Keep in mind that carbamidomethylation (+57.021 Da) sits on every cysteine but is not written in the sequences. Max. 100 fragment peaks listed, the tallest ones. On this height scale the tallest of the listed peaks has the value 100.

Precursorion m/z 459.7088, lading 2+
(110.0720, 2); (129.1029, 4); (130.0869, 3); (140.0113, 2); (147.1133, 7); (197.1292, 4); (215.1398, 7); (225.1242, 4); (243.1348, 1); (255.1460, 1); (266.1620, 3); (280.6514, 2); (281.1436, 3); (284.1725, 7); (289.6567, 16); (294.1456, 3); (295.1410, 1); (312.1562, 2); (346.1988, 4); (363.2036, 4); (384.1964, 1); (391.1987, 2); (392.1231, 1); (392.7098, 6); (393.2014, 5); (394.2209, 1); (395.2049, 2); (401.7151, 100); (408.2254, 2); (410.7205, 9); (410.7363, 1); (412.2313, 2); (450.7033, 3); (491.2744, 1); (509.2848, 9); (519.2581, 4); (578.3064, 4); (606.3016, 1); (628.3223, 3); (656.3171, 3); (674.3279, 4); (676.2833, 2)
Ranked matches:
  ELS(ph)PQHK, 99%
Formula: C36H60N11O15P
Calculated mass: 917.4008 Da
Share of listed intensity explained: 41%
Bonds covered: 5 of 6
Species: Homo sapiens
Neutral mass: 917.403 Da
Residues the ladder does not order: E1-L2
Annotated peaks: 110.0720 immonium H, 129.1029 y1-H2O, 130.0869 y1-NH3, 147.1133 y1, 215.1398 a2, 225.1242 b2-H2O, 243.1348 b2, 255.1460 y4++, 266.1620 y2-H2O, 284.1725 y2, 289.6567 y5-H3PO4++, 312.1562 b3-H3PO4, 346.1988 y6-H3PO4++, 392.1231 b3-H2O, 394.2209 y3-H2O, 395.2049 y3-NH3, 410.7205 p-H3PO4++, 412.2313 y3, 450.7033 p-H2O++, 491.2744 y4-H2O, 509.2848 y4, 578.3064 y5-H3PO4, 674.3279 b6-H3PO4, 676.2833 y5

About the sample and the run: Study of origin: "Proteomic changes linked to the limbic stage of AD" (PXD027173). In terms of species, the sample is from Homo sapiens. Recorded for this sample: material: brain tissue, perirhinal cortex; clinical group: Alzheimer's disease (Braak stage III-IV); extract: Fe(III)-IMAC phosphopeptide enrichment. Protein cleavage by trypsin. Instrument: Q Exactive HF; fragmentation: HCD.